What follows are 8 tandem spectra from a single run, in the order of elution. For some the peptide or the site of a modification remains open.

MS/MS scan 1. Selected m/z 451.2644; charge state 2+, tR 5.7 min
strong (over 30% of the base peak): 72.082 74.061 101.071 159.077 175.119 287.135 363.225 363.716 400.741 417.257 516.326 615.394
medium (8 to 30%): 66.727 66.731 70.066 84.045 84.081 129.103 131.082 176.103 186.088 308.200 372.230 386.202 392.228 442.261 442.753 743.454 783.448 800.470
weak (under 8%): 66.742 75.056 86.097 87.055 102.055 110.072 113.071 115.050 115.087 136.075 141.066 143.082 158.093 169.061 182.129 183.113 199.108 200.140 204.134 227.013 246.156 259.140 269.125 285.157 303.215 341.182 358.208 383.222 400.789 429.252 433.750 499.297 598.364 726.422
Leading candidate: ASGAVVRGGK
Confidence: moderate
Measured neutral mass: 900.514 Da
Ion assignments:
72.082 imm V
84.081 imm K-NH3
87.055 int(GG-CO)
115.050 int(GG)
129.103 y1-H2O+
131.082 a2+
141.066 b2-H2O+
159.077 b2+
204.134 y2+
259.140 a4+
269.125 b4-H2O+
287.135 b4+
308.200 y6++
358.208 a5+
363.716 y8-NH3++
372.230 y8++
386.202 b5+
417.257 y4+
442.261 precursor-H2O++
442.753 precursor-NH3++
499.297 y5-NH3+
516.326 y5+
598.364 y6-NH3+
615.394 y6+
726.422 y8-NH3+
743.454 y8+

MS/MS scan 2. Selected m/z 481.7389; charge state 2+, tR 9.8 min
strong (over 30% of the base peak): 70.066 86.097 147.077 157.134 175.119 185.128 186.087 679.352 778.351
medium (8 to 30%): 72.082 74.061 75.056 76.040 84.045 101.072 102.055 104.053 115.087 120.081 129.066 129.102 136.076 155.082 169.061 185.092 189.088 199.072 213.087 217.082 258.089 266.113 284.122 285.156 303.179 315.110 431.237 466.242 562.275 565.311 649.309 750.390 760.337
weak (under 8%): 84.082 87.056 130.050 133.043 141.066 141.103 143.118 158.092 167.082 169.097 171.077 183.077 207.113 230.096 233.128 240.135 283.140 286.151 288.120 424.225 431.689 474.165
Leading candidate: DPANVYQR
Confidence: very high
Cleavages seen: 7 of 7
Measured neutral mass: 961.463 Da
Residues whose order the peaks leave open: none
Ion assignments:
70.066 imm P
72.082 imm V
84.045 imm Q-NH3
87.056 imm N
101.072 imm Q
136.076 imm Y
158.092 y1-NH3+
175.119 y1+
185.092 a2+
213.087 b2+
266.113 b3-H2O+
283.140 int(PAN)
284.122 b3+
285.156 int(ANV)
286.151 y2-NH3+
303.179 y2+
424.225 y7++
466.242 y3+
565.311 y4+
679.352 y5+
750.390 y6+
Likely co-fragmented peptide: AIESMGAQR, charge 2, m/z 481.74; its peaks: b2+ 185.128, y4+ 431.237, y5+ 562.275, y6+ 649.309, y7+ 778.351

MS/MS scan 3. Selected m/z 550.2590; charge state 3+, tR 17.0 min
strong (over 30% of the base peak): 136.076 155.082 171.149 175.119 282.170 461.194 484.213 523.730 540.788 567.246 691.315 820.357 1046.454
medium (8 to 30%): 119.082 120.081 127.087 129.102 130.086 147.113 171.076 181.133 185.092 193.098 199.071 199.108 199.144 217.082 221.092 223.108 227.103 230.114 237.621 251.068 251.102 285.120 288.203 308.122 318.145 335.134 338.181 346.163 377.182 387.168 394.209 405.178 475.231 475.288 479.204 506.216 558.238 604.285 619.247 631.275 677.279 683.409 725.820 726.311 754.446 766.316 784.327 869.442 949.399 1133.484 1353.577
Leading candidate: VVPGYSPEESEHYR
Confidence: very high
Cleavages seen: 10 of 13
Measured neutral mass: 1647.755 Da
Residues whose order the peaks leave open: G4-Y5, E11-H12
Ion assignments:
127.087 int(PG-CO)
136.076 imm Y
155.082 int(PG)
171.149 a2+
175.119 y1+
181.133 b2-H2O+
185.092 int(SP)
193.098 int(GY-CO)
199.071 int(ES-H2O)
199.108 int(PE-CO)
199.144 b2+
217.082 int(ES)
221.092 int(GY)
223.108 int(YS-CO)
227.103 int(PE)
251.102 int(YS)
308.122 int(GYS)
318.145 int(PGY)
338.181 y2+
346.163 y5++
405.178 int(PGYS)
484.213 y12+++
523.730 y8++
558.238 y9-H2O++
567.246 y9++
604.285 y4+
631.275 int(PGYSPE)
691.315 y5+
725.820 y12++
820.357 y6+
949.399 y7+
1046.454 y8+
1133.484 y9+
1353.577 y11+

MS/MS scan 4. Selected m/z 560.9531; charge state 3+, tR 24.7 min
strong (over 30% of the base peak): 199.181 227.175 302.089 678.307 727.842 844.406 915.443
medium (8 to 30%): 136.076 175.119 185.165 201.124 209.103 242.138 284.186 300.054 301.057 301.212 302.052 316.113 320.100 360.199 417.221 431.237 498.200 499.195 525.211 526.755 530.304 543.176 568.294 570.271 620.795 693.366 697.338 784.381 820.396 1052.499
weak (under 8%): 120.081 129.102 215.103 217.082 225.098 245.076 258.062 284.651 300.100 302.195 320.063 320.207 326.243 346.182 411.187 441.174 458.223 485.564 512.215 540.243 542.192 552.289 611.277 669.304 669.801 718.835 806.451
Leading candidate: LLVDTSHAFEHAGQR
Confidence: very high
Cleavages seen: 13 of 14
Measured neutral mass: 1679.837 Da
Residues whose order the peaks leave open: G13-Q14
Ion assignments:
120.081 imm F
175.119 y1+
199.181 a2+
209.103 int(HA)
215.103 int(VD)
217.082 int(DT)
225.098 int(SH)
227.175 b2+
284.651 y5++
326.243 b3+
360.199 y3+
431.237 y4+
441.174 int(DTSH)
458.223 y8++
485.564 y13+++
526.755 y9++
568.294 y5+
570.271 y10++
620.795 y11++
669.304 y12-H2O++
669.801 y12-NH3++
678.307 y12++
697.338 y6+
718.835 y13-H2O++
727.842 y13++
784.381 y14++
844.406 y7+
915.443 y8+
1052.499 y9+

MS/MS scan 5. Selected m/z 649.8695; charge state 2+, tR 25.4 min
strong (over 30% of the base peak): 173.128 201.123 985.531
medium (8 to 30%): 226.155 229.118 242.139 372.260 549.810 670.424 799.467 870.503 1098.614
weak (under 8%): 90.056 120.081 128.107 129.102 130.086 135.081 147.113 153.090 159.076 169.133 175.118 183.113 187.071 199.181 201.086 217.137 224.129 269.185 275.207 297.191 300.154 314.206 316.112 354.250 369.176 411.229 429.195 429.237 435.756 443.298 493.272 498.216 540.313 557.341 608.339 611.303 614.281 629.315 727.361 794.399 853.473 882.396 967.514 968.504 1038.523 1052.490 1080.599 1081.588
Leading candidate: SIIDAELNAPKK
Confidence: very high
Cleavages seen: 10 of 11
Measured neutral mass: 1297.724 Da
Residues whose order the peaks leave open: S1-I2
Ion assignments:
129.102 y1-H2O+
130.086 y1-NH3+
147.113 y1+
159.076 int(DA-CO)
173.128 a2+
183.113 b2-H2O+
187.071 int(DA)
201.086 int(AE)
201.123 b2+
226.155 int(PK)
229.118 int(ID)
275.207 y2+
297.191 int(APK)
300.154 int(IDA)
314.206 b3+
316.112 int(DAE)
354.250 y3-H2O+
372.260 y3+
429.195 int(IDAE)
429.237 b4+
435.756 y8++
443.298 y4+
493.272 y9++
540.313 y5-NH3+
549.810 y10++
557.341 y5+
611.303 b6-H2O+
629.315 b6+
670.424 y6+
799.467 y7+
853.473 y8-NH3+
870.503 y8+
967.514 y9-H2O+
968.504 y9-NH3+
985.531 y9+
1080.599 y10-H2O+
1081.588 y10-NH3+
1098.614 y10+

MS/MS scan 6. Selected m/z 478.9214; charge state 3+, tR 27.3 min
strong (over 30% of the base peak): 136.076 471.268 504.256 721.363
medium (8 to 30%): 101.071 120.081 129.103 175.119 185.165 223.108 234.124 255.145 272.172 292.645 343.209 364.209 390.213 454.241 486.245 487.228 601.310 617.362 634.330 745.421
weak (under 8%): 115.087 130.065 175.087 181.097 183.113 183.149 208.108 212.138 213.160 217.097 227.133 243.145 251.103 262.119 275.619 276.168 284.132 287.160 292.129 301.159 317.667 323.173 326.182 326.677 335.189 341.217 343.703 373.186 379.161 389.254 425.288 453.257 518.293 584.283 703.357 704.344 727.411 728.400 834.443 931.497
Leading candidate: NFKNPLSYQAPR
Confidence: very high
Cleavages seen: 10 of 11
Measured neutral mass: 1433.742 Da
Residues whose order the peaks leave open: N1-F2
Ion assignments:
101.071 imm Q
120.081 imm F
136.076 imm Y
175.119 y1+
223.108 int(SY-CO)
234.124 a2+
243.145 int(KN)
251.103 int(SY)
255.145 y2-NH3+
262.119 b2+
272.172 y2+
292.129 int(YQ)
292.645 b5-NH3++
301.159 b5++
317.667 y5++
326.182 y3-NH3+
343.209 y3+
373.186 b3-NH3+
379.161 int(SYQ)
390.213 b3+
453.257 y4-H2O+
454.241 y4-NH3+
471.268 y4+
486.245 b4-H2O+
487.228 b4-NH3+
504.256 b4+
584.283 b5-NH3+
601.310 b5+
634.330 y5+
703.357 y6-H2O+
721.363 y6+
834.443 y7+
931.497 y8+

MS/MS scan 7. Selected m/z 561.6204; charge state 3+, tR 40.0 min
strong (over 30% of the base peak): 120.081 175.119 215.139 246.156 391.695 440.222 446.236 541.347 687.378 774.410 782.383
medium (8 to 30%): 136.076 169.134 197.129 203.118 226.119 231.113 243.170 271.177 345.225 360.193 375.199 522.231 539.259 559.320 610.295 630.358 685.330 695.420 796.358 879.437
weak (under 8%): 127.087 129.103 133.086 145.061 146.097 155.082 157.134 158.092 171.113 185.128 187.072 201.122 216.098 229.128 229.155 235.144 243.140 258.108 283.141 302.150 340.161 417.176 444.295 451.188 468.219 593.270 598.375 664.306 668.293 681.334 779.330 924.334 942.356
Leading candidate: AGPQNAAADLSGALAEAR
Confidence: very high
Cleavages seen: 14 of 17
Measured neutral mass: 1681.839 Da
Residues whose order the peaks leave open: A1-P3, Q4-N5
Ion assignments:
158.092 y1-NH3+
175.119 y1+
216.098 int(SGA)
226.119 b3+
229.128 y2-NH3+
246.156 y2+
258.108 int(AAD)
283.141 int(GPQ)
340.161 int(PQN)
375.199 y3+
440.222 a5+
446.236 y4+
468.219 b5+
522.231 b6-NH3+
539.259 b6+
559.320 y5+
593.270 b7-NH3+
610.295 b7+
630.358 y6+
664.306 b8-NH3+
681.334 b8+
687.378 y7+
774.410 y8+
779.330 b9-NH3+
796.358 b9+

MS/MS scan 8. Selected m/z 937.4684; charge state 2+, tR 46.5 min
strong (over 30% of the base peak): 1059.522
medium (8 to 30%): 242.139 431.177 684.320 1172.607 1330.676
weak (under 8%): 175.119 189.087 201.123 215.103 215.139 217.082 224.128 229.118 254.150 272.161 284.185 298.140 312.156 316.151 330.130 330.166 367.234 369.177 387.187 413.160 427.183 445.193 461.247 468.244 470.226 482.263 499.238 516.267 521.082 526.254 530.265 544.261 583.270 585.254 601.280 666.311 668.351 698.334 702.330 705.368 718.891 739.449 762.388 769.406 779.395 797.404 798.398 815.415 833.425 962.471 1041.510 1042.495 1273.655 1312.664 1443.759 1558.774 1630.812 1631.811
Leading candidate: TDVDLGTIPEAGPFGGATR
Confidence: very high
Cleavages seen: 13 of 18
Measured neutral mass: 1872.922 Da
Residues whose order the peaks leave open: T1-D2, P13-F14, G15-T18
Ion assignments:
175.119 y1+
189.087 a2+
201.123 int(DL-CO)
215.103 int(DV)
215.139 int(TI)
217.082 b2+
229.118 int(DL)
254.150 int(LGT-H2O)
272.161 int(LGT)
298.140 b3-H2O+
316.151 b3+
330.130 int(DVD)
387.187 int(DLGT)
431.177 b4+
461.247 y5+
516.267 a5+
526.254 b5-H2O+
530.265 y11++
544.261 b5+
583.270 b6-H2O+
601.280 b6+
684.320 b7-H2O+
702.330 b7+
705.368 y7+
762.388 y8+
797.404 b8-H2O+
815.415 b8+
833.425 y9+
962.471 y10+
1041.510 b10+
1042.495 y11-NH3+
1059.522 y11+
1172.607 y12+
1273.655 y13+
1312.664 y14-H2O+
1330.676 y14+
1443.759 y15+
1558.774 y16+

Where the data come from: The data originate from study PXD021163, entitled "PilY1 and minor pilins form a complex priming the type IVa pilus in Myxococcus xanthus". Species: Myxococcus xanthus DK 1622. Digestion of the proteins employed trypsin. Instrument = Q Exactive.